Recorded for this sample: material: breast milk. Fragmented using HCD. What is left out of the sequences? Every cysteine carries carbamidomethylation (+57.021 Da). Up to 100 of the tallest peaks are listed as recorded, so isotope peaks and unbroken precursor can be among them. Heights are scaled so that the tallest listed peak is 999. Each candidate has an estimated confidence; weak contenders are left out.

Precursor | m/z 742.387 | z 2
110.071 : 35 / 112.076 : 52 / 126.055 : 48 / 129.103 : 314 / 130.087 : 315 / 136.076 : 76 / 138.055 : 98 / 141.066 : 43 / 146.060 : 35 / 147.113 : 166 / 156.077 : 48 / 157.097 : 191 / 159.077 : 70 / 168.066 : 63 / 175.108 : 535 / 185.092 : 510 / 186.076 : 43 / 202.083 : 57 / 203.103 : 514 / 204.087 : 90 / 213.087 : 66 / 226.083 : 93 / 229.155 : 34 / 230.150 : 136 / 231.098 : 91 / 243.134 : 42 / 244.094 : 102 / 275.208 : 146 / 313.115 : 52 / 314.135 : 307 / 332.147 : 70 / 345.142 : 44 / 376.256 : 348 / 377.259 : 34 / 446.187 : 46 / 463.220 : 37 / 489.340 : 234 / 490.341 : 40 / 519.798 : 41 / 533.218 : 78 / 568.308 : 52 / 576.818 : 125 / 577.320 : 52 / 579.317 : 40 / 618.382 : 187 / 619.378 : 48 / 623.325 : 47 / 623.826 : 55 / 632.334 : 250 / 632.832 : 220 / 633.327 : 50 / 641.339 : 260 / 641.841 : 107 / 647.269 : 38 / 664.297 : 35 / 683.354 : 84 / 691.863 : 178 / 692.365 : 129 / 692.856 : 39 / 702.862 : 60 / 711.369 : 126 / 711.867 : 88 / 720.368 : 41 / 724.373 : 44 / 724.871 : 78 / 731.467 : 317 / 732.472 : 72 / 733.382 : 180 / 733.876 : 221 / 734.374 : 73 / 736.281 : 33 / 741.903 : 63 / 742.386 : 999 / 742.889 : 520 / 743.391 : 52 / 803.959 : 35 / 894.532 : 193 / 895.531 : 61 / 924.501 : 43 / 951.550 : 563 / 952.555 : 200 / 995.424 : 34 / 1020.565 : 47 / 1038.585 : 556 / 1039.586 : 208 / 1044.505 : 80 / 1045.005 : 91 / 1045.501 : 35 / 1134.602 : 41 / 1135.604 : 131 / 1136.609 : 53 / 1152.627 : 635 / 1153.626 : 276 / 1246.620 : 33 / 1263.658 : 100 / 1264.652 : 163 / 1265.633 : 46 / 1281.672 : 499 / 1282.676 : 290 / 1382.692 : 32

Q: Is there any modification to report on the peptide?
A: Negative.

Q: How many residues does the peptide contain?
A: It contains 13 residues.

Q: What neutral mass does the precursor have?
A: Computed: 1482.759 Da. Method: (m/z − 1.00728) × 2.

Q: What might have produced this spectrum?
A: TTENSGYLEITKK, probability 0.99

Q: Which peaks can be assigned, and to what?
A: parent²⁺ = 742.386, y10 = 1152.627, y8 = 951.550, y9 = 1038.585, a2 = 175.108, parent²⁺+i = 742.889, b2 = 203.103, b2-H2O = 185.092, y11 = 1281.672, y3 = 376.256, y6 = 731.467, y1-NH3 = 130.087, y1-H2O = 129.103, b3-H2O = 314.135, y11+i = 1282.676, y10+i = 1153.626, y11²⁺ = 641.339, y11-H2O²⁺ = 632.334, y4 = 489.340, parent-NH3²⁺ = 733.876, y11-H2O²⁺+i = 632.832, y9+i = 1039.586, y8+i = 952.555, y7 = 894.532, y5 = 618.382, parent-H2O²⁺ = 733.382, y12²⁺ = 691.863, y1 = 147.113, y11-NH3 = 1264.652, y2 = 275.208, internal-TK = 230.150, y10-NH3 = 1135.604, y12²⁺+i = 692.365, y10²⁺ = 576.818, y11²⁺+i = 641.841, internal-EN = 244.094, y11-H2O = 1263.658, internal-EN-H2O = 226.083, internal-TE = 231.098, y12-NH3²⁺ = 683.354, b5 = 533.218, imm Y = 136.076, parent-NH3²⁺+i = 734.374, y6+i = 732.472, b3 = 332.147, internal-TE-H2O = 213.087, y7+i = 895.531, internal-NS = 202.083, y10-NH3+i = 1136.609, y10²⁺+i = 577.320, y10-NH3²⁺ = 568.308, parent²⁺+2i = 743.391, y11-H2O²⁺+2i = 633.327, y9-H2O = 1020.565, b4 = 446.187, internal-TEN = 345.142, internal-LE = 243.134, y9²⁺ = 519.798, y4+i = 490.341, internal-GYLE = 463.220, b9 = 995.424, y3+i = 377.259, b7-NH3 = 736.281

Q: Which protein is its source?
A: Bile salt-activated lipase (CEL, P19835), residues 512 to 524.